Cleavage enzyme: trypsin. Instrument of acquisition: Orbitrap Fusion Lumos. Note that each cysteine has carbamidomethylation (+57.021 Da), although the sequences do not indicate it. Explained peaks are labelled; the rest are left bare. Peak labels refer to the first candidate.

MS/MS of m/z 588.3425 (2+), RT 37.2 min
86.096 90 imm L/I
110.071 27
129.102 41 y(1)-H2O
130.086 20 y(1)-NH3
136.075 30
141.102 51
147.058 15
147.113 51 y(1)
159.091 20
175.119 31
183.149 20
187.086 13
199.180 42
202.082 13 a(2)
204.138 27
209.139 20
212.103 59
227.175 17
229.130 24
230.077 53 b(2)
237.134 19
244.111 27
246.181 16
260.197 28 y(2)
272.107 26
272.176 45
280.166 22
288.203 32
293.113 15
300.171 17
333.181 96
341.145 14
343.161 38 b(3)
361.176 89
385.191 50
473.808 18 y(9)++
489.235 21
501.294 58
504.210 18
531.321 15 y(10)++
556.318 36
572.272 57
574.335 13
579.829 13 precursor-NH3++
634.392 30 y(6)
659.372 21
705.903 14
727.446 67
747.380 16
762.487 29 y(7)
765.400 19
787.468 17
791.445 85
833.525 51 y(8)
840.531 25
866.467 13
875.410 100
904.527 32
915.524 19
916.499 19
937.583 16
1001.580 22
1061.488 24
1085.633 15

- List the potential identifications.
  NDLAKFAGVLK - 0.99
Probable second peptide in the scan: HVNPEVAVQKLEELR/3 at m/z 587.66, with 175.119 y(1), 237.134 b(2), 288.203 y(2), 659.372 y(5), 747.380 b(7), 787.468 y(6), 915.524 y(7), 1085.633 y(9)